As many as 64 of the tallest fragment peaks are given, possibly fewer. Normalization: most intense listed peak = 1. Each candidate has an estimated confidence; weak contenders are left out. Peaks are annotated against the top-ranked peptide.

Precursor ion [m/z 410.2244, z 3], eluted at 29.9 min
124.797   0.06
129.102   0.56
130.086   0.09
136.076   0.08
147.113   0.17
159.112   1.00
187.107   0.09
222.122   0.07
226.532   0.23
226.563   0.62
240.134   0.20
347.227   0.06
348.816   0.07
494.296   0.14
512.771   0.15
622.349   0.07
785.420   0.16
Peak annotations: 129.102: y1-H2O, 130.086: y1-NH3, 136.076: immonium Y, 147.113: y1, 159.112: a2, 187.107: b2, 347.227: y3, 494.296: y4, 512.771: y8-H2O(2+), 622.349: y5, 785.420: y6
Possible identities:
- SVEKYQFTVK - very high, 99%
PTMs: none
Mass error: +1.2 ppm
Species: Fervidobacterium gondwanense
Residues whose order the peaks leave open: S1-V2, E3-K4, T8-V9

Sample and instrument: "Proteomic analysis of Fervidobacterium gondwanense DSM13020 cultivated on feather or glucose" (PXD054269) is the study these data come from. organism=Fervidobacterium gondwanense DSM 13020. Experimental condition: strain: DSM 13020; genome: CP126501. Cleaved with trypsin. Mass spectrometer: Orbitrap Exploris 480.